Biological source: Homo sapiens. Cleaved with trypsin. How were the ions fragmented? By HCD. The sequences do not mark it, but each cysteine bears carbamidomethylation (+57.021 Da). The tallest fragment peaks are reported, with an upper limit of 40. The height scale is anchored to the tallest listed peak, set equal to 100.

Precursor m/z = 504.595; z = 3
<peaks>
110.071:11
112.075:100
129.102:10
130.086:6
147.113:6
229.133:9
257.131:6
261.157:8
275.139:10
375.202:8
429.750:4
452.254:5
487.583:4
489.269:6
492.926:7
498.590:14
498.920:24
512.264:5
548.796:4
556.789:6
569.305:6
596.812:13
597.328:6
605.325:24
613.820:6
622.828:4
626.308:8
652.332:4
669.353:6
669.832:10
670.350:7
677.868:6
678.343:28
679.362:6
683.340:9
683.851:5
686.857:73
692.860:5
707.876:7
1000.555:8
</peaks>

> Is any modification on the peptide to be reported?
Yep: acetylation on the N-terminus.

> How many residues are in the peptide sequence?
Residues: 12.

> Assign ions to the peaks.
a1 at 112.075; y11^2 at 686.857; y11-NH3^2 at 678.343; y10^2 at 605.325; precursor-NH3^3 at 498.920; precursor-H2O^3 at 498.590; y10-NH3^2 at 596.812; imm H at 110.071; y1-H2O at 129.102; a2 at 275.139; b11^2 at 683.340; y5 at 626.308; y3 at 375.202; y2 at 261.157; y1 at 147.113; y1-NH3 at 130.086; b9^2 at 569.305; y11-H2O^2 at 677.868; y4 at 512.264; y9^2 at 548.796

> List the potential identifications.
[Acetyl]-PYLRSVQNHNNK, 99%

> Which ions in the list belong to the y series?
y1, y2, y3, y4, y5, y9, y10 and y11.